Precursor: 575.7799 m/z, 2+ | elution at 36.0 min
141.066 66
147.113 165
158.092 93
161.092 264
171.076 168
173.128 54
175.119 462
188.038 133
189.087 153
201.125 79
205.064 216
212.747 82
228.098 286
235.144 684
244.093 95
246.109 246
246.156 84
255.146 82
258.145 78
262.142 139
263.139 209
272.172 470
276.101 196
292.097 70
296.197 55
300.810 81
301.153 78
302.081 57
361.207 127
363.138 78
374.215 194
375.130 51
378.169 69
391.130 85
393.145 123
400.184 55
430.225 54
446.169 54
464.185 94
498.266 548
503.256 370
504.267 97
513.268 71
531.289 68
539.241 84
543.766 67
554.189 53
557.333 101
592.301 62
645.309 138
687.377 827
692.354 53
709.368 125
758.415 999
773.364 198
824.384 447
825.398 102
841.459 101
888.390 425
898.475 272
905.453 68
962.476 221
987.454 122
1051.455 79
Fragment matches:
- y1+, 175.12
- y2+, 246.16
- y3+, 374.22
- y4+, 503.26
- y6+, 687.38
- y7+, 758.42
- y8+, 905.45
- y9+, 962.48
- b2+, 189.09
- b3+, 246.11
- b4+, 393.15
- b5+, 464.19
- y1-NH3+, 158.09
- y8-CH4SO+, 841.46
- y9-CH4SO+, 898.48
- b2-H2O+, 171.08
- b3-H2O+, 228.10
- b4-H2O+, 375.13
- b5-CH4SO+, 400.18
- b5-H2O+, 446.17
- b6-CH4SO+, 513.27
- b9-NH3+, 888.39
- a2+, 161.09
- int. GM[+15.9949], 205.06
- int. GM[+15.9949]A, 276.10
- int. SGM[+15.9949], 292.10
Leading candidate: TSGM[+15.9949]ALAEQAR, secure, 99%
Calculated mass: 1149.5448 Da
Bond coverage: 8 of 10
Precursor neutral mass: 1149.545 Da
Order taken from the database: T1-S2, L6-A7

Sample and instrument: The origin of the sample is Rattus norvegicus. The sample: strain: Sprague-Dawley; material: liver; treatment: disulfiram; dose: 100 mg/kg body weight; medium: standard diet; time: 12 weeks. Cleavage enzyme: trypsin. Instrument: Q Exactive, HCD.